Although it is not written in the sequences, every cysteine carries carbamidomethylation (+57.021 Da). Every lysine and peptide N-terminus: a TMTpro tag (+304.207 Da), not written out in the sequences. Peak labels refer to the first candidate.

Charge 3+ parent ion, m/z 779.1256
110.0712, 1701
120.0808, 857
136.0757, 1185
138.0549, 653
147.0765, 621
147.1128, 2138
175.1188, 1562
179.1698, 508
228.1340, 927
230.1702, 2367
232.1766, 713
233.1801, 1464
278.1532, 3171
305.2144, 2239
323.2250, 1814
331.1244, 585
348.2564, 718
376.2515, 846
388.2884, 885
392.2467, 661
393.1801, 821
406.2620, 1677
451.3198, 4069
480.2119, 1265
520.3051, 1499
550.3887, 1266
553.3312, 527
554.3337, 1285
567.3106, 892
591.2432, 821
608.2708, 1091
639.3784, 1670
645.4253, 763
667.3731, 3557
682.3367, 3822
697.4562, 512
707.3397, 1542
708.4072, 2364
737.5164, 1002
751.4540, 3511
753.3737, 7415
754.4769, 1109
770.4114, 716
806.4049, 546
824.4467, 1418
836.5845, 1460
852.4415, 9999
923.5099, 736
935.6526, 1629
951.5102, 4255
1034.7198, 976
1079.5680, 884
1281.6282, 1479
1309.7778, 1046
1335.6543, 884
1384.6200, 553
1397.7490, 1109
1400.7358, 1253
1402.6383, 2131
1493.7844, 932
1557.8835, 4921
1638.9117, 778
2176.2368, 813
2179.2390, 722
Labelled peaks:
451.3198,y(1)
550.3887,y(2)
697.4562,y(3)
754.4769,y(4)
737.5164,b(1)
836.5845,b(2)
935.6526,b(3)
1034.7198,b(4)
1309.7778,b(6)
1638.9117,b(10)
120.0808,imm F
305.2144,cleaved tag
Rank 1: KVVVCDNGTGFVK
Confidence in the match: 0.90
Close rivals: -
Formula: C86[13C]21H178N20[15N]6O28S
Monoisotopic mass: 2334.3551 Da
Matched intensity: 16%
Cleavages seen: 9 of 12
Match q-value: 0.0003
From protein: Actin-related protein 2 (Actr2, Q5M7U6)
Neutral mass: 2334.355 Da
Residues the ladder does not order: C5-D6, N7-T9

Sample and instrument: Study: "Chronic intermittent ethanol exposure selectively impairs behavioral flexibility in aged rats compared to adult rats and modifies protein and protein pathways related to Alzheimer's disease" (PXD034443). The sample under study is from Rattus norvegicus. Sample details: material: hippocampus; time: aged (70 weeks old at start); tmt mix: ethanol gavage and water gavage rats; fraction: 15. Digestion of the proteins employed trypsin. Note that the instrument was Q Exactive HF.